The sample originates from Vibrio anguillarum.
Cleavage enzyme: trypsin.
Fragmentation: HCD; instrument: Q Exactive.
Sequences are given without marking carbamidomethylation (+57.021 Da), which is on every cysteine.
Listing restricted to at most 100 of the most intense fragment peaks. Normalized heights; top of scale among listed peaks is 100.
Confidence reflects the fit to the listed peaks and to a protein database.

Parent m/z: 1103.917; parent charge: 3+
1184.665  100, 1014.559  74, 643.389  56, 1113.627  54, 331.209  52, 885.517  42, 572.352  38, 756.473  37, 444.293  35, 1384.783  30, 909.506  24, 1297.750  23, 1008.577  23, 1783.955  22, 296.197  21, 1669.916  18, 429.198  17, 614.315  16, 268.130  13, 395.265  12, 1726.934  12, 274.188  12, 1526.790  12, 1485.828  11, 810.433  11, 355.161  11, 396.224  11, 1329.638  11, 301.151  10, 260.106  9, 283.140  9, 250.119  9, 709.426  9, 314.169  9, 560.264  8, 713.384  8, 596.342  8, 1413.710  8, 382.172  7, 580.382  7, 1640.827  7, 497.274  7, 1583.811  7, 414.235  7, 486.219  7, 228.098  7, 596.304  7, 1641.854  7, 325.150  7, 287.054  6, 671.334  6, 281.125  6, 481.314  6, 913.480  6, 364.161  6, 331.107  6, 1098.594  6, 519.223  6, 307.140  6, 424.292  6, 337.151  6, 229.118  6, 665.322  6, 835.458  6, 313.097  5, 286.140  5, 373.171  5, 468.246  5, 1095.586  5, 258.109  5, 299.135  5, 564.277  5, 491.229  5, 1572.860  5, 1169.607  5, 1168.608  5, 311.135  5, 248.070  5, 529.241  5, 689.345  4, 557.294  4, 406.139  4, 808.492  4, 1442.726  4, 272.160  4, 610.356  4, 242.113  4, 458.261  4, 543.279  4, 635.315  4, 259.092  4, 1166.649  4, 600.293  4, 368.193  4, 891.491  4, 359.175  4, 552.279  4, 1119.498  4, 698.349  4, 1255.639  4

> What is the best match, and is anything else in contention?
AELDGKPVVVCSTGIGGPSTSIAVEELAQLGVR
Confidence in the match: near certain, 99%

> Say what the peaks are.
274.19 y2, 331.21 y3, 444.29 y4, 572.35 y5, 643.39 y6, 756.47 y7, 885.52 y8, 1014.56 y9, 1113.63 y10, 1184.67 y11, 1297.75 y12, 1384.78 y13, 1485.83 y14, 1572.86 y15, 1669.92 y16, 835.46 y16^2+, 1726.93 y17, 1783.96 y18, 314.17 b3, 429.20 b4, 486.22 b5, 614.32 b6, 810.43 b8, 909.51 b9, 1008.58 b10, 1168.61 b11, 1255.64 b12, 1413.71 b14, 1526.79 b15, 1583.81 b16, 1640.83 b17, 1166.65 y11-H2O, 596.30 b6-H2O, 891.49 b9-H2O, 698.35 b14-H2O^2+, 229.12 int LD, 242.11 int GPS, 248.07 int CS, 259.09 int EE, 260.11 int VC, 272.16 int TGI, 286.14 int LDG, 296.20 int PVV, 299.14 int GGPS, 301.15 int DGK, 359.18 int VVC, 373.17 int PSTS, 395.27 int PVVV, 406.14 int CSTG, 414.24 int LDGK, 424.29 int KPVV, 557.29 int PSTSIA, 1169.61 b11 isotope